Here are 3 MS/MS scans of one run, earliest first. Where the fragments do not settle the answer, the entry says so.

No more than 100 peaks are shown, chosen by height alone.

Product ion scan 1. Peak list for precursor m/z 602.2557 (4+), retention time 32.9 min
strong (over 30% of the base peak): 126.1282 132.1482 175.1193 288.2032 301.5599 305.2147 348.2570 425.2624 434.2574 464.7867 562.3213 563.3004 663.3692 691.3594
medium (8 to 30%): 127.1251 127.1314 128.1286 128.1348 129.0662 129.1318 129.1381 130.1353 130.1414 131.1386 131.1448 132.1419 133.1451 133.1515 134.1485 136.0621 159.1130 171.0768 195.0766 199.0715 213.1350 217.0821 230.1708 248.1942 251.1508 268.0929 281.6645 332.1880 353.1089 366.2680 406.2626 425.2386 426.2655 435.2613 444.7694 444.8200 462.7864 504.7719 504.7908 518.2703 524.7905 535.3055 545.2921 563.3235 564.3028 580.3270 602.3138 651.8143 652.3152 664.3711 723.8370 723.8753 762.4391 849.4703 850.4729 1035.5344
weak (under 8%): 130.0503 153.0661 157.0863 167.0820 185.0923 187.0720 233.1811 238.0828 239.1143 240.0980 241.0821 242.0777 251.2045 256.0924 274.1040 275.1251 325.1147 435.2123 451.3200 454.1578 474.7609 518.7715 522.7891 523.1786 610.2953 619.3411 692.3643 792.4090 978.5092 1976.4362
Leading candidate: (tmtpro)-EEQTDT(ph)S(ph)DGESVTHHIR with an M+1 precursor
Estimated confidence: 0.98
Other possibilities: none
Mods: a TMTpro tag on the N-terminus, phosphorylation on T6 and phosphorylation on S7
Theoretical neutral mass: 2403.9906 Da
Explained intensity: 67%
Protein match: Guanine nucleotide-binding protein-like 1 (Gnl1, P36916)
Protein's organism: Mus musculus
Order taken from the database: D5-D8
Peak identities: 175.1193 is y(1), 288.2032 is y(2), 425.2624 is y(3), 213.1350 is y(3) 2+, 562.3213 is y(4), 281.6645 is y(4) 2+, 663.3692 is y(5), 332.1880 is y(5) 2+, 762.4391 is y(6), 849.4703 is y(7), 425.2386 is y(7) 2+, 978.5092 is y(8), 1035.5344 is y(9), 518.2703 is y(9) 2+, 434.2574 is b(1), 563.3004 is b(2), 691.3594 is b(3), 792.4090 is b(4), 610.2953 is y(11)-H3PO4 2+, 545.2921 is b(2)-H2O, 406.2626 is a(1), 535.3055 is a(2), 187.0720 is int. GE, 199.0715 is int. TD-H2O, 217.0821 is int. TD, 239.1143 is int. TH, 251.1508 is int. HI, 256.0924 is int. GES-H2O, 274.1040 is int. GES, 275.1251 is int. HH, 305.2147 is whole tag, 126.1282 is tag reporter, 127.1251 is tag reporter, 127.1314 is tag reporter, 128.1286 is tag reporter, 128.1348 is tag reporter, 129.1318 is tag reporter, 129.1381 is tag reporter, 130.1353 is tag reporter, 130.1414 is tag reporter, 131.1386 is tag reporter, 131.1448 is tag reporter, 132.1419 is tag reporter, 132.1482 is tag reporter, 133.1451 is tag reporter, 133.1515 is tag reporter, 134.1485 is tag reporter, 426.2655 is y(3) isotope, 435.2613 is b(1) isotope, 518.7715 is y(9) 2+ isotope, 563.3235 is y(4) isotope, 564.3028 is b(2) isotope, 664.3711 is y(5) isotope, 692.3643 is b(3) isotope, 850.4729 is y(7) isotope

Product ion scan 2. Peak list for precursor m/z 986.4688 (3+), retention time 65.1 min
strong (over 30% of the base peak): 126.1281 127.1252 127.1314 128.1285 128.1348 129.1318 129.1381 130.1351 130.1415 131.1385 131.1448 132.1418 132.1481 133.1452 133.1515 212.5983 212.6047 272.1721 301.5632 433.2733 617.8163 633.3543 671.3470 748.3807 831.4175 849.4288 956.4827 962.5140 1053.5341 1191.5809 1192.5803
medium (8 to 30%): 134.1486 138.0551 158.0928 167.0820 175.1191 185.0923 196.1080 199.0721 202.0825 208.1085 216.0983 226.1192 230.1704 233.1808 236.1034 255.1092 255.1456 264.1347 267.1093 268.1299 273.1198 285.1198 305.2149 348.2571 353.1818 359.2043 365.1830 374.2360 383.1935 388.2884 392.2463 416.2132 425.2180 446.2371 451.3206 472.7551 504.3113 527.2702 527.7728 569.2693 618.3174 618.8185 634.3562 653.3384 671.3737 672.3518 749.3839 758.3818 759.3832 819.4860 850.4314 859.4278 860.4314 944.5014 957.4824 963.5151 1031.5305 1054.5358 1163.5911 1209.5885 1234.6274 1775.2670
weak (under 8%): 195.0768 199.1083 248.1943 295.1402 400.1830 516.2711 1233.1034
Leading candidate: (tmtpro)-QAEDTISNASSQLSS(ph)PPTSPQSSPR with an M+1 precursor
Estimated confidence: 0.80
Other possibilities: (tmtpro)-QAEDTISNASSQLS(ph)SPPTSPQSSPR with an M+1 precursor (prob. 0.15)
Same sequence; the site is what is uncertain.
Protein match: Rap guanine nucleotide exchange factor 2 (Rapgef2, Q8CHG7)
Protein's organism: Mus musculus
Peak identities (top candidate): 175.1191 is y(1), 272.1721 is y(2), 359.2043 is y(3), 446.2371 is y(4), 671.3470 is y(6), 758.3818 is y(7), 859.4278 is y(8), 956.4827 is y(9), 1053.5341 is y(10), 527.2702 is y(10) 2+, 433.2733 is b(1), 504.3113 is b(2), 633.3543 is b(3), 748.3807 is b(4), 849.4288 is b(5), 962.5140 is b(6), 1163.5911 is b(8), 1234.6274 is b(9), 158.0928 is y(1)-NH3, 255.1456 is y(2)-NH3, 653.3384 is y(6)-H2O, 1209.5885 is y(12)-H3PO4, 831.4175 is b(5)-H2O, 944.5014 is b(6)-H2O, 1031.5305 is b(7)-H2O, 167.0820 is int. SP-H2O, 185.0923 is int. SP, 199.1083 is int. PT, 202.0825 is int. SN, 216.0983 is int. SQ, 226.1192 is int. PQ, 255.1092 is int. SNA-H2O, 273.1198 is int. SNA, 383.1935 is int. PPTS, 400.1830 is int. SPQS, 416.2132 is int. TISN, 305.2149 is whole tag, 126.1281 is tag reporter, 127.1252 is tag reporter, 127.1314 is tag reporter, 128.1285 is tag reporter, 128.1348 is tag reporter, 129.1318 is tag reporter, 129.1381 is tag reporter, 130.1351 is tag reporter, 130.1415 is tag reporter, 131.1385 is tag reporter, 131.1448 is tag reporter, 132.1418 is tag reporter, 132.1481 is tag reporter, 133.1452 is tag reporter, 133.1515 is tag reporter, 134.1486 is tag reporter, 527.7728 is y(10) 2+ isotope, 634.3562 is b(3) isotope, 672.3518 is y(6) isotope, 749.3839 is b(4) isotope, 759.3832 is y(7) isotope, 850.4314 is b(5) isotope, 860.4314 is y(8) isotope, 957.4824 is y(9) isotope, 963.5151 is b(6) isotope, 1054.5358 is y(10) isotope

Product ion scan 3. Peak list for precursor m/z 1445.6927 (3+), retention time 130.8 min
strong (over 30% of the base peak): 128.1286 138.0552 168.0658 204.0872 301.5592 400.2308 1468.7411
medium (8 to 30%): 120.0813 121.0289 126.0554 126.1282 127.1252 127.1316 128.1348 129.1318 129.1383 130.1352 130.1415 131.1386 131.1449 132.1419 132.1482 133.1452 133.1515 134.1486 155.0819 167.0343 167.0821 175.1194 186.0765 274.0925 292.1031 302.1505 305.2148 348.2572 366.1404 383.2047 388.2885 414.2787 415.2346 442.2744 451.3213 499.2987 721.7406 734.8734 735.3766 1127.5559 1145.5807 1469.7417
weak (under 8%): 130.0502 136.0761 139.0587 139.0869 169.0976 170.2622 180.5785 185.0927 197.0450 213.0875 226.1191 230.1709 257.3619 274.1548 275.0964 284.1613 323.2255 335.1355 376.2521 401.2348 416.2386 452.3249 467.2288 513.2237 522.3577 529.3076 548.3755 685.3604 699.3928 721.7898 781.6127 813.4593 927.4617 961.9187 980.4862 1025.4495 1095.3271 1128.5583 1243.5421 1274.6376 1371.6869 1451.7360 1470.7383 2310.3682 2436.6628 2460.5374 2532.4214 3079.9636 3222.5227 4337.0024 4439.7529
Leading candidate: (tmtpro)-HSSS(ph)GGQAFPSPGFLVIS(ph)PSAFTAAPPEGTSSSNIVPQR with an M+1 precursor
Estimated confidence: 0.20
Other possibilities: (tmtpro)-HSS(ph)SGGQAFPSPGFLVIS(ph)PSAFTAAPPEGTSSSNIVPQR with an M+1 precursor (prob. 0.20); (tmtpro)-HSSS(ph)GGQAFPS(ph)PGFLVISPSAFTAAPPEGTSSSNIVPQR with an M+1 precursor (prob. 0.10); (tmtpro)-HSSS(ph)GGQAFPSPGFLVISPSAFT(ph)AAPPEGTSSSNIVPQR with an M+1 precursor (prob. 0.10)
Same sequence; the site is what is uncertain.
Peak identities (top candidate): 175.1194 is y(1), 400.2308 is y(3), 499.2987 is y(4), 813.4593 is y(7), 1274.6376 is y(12), 1371.6869 is y(13), 1468.7411 is y(14), 734.8734 is y(14) 2+, 442.2744 is b(1), 529.3076 is b(2), 513.2237 is b(7) 2+, 1243.5421 is b(9), 383.2047 is y(3)-NH3, 685.3604 is b(4)-H3PO4, 927.4617 is b(7)-H3PO4, 414.2787 is a(1), 302.1505 is int. PGF, 415.2346 is int. PGFL, 120.0813 is immonium F, 305.2148 is whole tag, 126.1282 is tag reporter, 127.1252 is tag reporter, 127.1316 is tag reporter, 128.1286 is tag reporter, 128.1348 is tag reporter, 129.1318 is tag reporter, 129.1383 is tag reporter, 130.1352 is tag reporter, 130.1415 is tag reporter, 131.1386 is tag reporter, 131.1449 is tag reporter, 132.1419 is tag reporter, 132.1482 is tag reporter, 133.1452 is tag reporter, 133.1515 is tag reporter, 134.1486 is tag reporter, 401.2348 is y(3) isotope, 416.2386 is int. PGFL isotope, 735.3766 is y(14) 2+ isotope, 1469.7417 is y(14) isotope, 1470.7383 is y(14) 2nd isotope

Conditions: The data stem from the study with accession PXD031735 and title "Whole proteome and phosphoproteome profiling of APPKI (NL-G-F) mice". Biological source: Mus musculus. The sample: material: brain. Proteolytic enzyme: trypsin. Precursors were fragmented using HCD; instrument: Q Exactive HF.